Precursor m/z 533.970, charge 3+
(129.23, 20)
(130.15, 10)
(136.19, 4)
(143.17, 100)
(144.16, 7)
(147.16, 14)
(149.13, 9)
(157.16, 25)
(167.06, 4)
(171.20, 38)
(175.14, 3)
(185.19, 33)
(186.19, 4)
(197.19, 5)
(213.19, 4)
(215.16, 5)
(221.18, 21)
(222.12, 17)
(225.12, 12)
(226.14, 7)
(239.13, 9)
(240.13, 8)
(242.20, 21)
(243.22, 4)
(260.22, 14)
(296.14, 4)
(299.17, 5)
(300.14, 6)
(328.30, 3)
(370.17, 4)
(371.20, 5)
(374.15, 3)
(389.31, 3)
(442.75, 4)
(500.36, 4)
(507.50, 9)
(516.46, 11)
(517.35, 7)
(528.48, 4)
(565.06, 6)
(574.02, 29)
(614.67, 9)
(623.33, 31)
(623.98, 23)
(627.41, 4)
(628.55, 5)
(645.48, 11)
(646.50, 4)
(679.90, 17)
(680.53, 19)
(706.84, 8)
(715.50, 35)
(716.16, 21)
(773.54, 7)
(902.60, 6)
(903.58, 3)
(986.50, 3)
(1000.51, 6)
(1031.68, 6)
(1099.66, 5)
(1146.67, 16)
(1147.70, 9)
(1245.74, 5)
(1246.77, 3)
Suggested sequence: GLALVDEEKKQELK
Probability correct: 99%
Other contenders: none in contention
Modified residues: none
Chemical formula: C70H122N18O24
Share of listed intensity explained: 56%
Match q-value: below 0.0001
Residues whose order the peaks leave open: G1-L2, K10-Q11
Peak labels:
147.16	y1
260.22	y2
389.31	y3
645.48	y5
773.54	y6
902.60	y7
1031.68	y8
516.46	y8^2
1146.67	y9
574.02	y9^2
1245.74	y10
623.33	y10^2
679.90	y11^2
715.50	y12^2
171.20	b2
242.20	b3
129.23	y1-H2O
371.20	y3-H2O
500.36	y4-NH3
627.41	y5-H2O
507.50	y8-H2O^2
143.17	a2
646.50	y5 M+1
903.58	y7 M+1
1147.70	y9 M+1
1246.77	y10 M+1

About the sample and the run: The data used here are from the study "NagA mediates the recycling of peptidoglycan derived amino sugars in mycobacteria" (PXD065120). Material from Mycolicibacterium smegmatis was analysed. Peptides were generated by digestion with trypsin. Instrument used: Orbitrap Fusion. Fragment tolerance: 0.5 m/z.